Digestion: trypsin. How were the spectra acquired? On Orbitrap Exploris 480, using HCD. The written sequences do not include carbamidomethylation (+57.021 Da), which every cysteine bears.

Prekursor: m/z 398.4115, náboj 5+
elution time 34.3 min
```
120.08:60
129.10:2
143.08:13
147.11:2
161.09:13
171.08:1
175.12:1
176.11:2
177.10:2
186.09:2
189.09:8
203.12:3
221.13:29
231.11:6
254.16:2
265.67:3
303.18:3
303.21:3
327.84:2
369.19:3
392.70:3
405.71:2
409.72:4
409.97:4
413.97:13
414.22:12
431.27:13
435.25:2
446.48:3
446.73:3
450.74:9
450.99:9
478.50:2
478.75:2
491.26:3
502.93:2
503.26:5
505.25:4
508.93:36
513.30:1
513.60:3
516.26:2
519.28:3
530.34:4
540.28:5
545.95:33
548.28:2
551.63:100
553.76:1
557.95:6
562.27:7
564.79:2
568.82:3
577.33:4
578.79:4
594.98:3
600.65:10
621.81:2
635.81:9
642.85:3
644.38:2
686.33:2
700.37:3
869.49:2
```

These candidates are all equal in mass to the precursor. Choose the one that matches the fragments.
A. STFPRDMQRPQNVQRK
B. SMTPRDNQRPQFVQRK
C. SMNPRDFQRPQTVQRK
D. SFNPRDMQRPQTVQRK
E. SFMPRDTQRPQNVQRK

Option A: STFPRDMQRPQNVQRK. For the b and y ions, the match counts are 16 for A, 5 for B, 5 for C, 5 for D and 10 for E.

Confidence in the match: near certain
Assigned peaks: 120.08 (imm(F)), 129.10 (y1-H2O), 147.11 (y1), 161.09 (a2), 171.08 (b2-H2O), 189.09 (b2), 254.16 (int PR), 265.67 (y4 2+), 303.21 (y2), 369.19 (int PRD), 431.27 (y3), 435.25 (y7 2+), 513.30 (y8 2+), 516.26 (int FPRD), 519.28 (y12 3+), 530.34 (y4), 551.63 (y13 3+), 568.82 (y9-NH3 2+), 577.33 (y9 2+), 600.65 (y14 3+), 642.85 (y10 2+), 644.38 (y5), 700.37 (y11 2+), 869.49 (y7)